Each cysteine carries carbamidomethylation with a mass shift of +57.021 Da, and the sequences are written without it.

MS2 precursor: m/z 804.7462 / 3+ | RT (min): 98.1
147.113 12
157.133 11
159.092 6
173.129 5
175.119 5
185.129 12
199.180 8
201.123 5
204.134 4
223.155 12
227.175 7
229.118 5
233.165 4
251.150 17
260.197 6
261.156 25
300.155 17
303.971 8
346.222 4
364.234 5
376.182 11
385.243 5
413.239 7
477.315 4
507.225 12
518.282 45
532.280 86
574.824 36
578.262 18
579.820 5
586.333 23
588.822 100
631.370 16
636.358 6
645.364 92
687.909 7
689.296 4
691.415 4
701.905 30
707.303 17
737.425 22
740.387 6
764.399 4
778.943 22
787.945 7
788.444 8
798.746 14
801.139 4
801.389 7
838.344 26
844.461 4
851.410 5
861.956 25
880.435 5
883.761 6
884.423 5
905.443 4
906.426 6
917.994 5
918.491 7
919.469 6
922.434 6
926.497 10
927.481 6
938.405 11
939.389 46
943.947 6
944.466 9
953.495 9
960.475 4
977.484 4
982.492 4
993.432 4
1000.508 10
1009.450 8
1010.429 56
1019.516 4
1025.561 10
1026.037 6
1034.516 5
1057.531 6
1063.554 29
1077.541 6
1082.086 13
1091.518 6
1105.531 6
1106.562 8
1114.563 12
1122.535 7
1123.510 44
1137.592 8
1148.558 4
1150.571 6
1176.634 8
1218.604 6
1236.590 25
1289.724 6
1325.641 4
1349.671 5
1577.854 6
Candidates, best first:
- LADLIERDHLLLATMEAMN(+0.98)GGK (almost certain)
Elemental formula: C103H174N28O34S2
Calculated mass: 2411.2189 Da
Precursor error: -0.9 ppm
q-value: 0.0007
Protein: Aldehyde dehydrogenase 1A1 (ALDH1A1, P48644)
Position in protein: 92-113
Order not shown by the fragments: L1-A2, E6-R7
What each peak is: y1 at 147.113 | y2 at 204.134 | y3 at 261.156 | y4 at 376.182 | y5 at 507.225 | y6 at 578.262 | y7 at 707.303 | y8 at 838.344 | y9 at 939.389 | y10 at 1010.429 | y11 at 1123.510 | y12 at 1236.590 | y13 at 1349.671 | y15++ at 801.389 | y17++ at 943.947 | y18++ at 1000.508 | y20++ at 1114.563 | b2 at 185.129 | b3 at 300.155 | b4 at 413.239 | b8 at 926.497 | b9 at 1063.554 | b9++ at 532.280 | b10 at 1176.634 | b10++ at 588.822 | b11 at 1289.724 | b11++ at 645.364 | b12++ at 701.905 | b13++ at 737.425 | b14++ at 787.945 | b16++ at 917.994 | y7-H2O at 689.296 | b10-H2O++ at 579.820 | b11-H2O++ at 636.358 | b14-H2O++ at 778.943 | b15-H2O++ at 844.461 | a2 at 157.133 | a4 at 385.243 | prec-H2O+++ at 798.746 | int LI-CO at 199.180 | int DL-CO at 201.123 | int HL-CO at 223.155 | int LI at 227.175 | int DL at 229.118 | int HL at 251.150 | int HLL at 364.234 | int HLLL at 477.315 | b14++ isotope at 788.444 | b16++ isotope at 918.491

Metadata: The sample comes from Bos taurus. Holstein bull calves were fed a high or moderate plane of nutrition for the first 12 weeks of life. Testes parenchyma proteomes were compared to see how early life nutrition affects testicular development. The sample: material: testes parenchyma. The proteins were cleaved with trypsin. Spectra were recorded on Q Exactive using HCD fragmentation.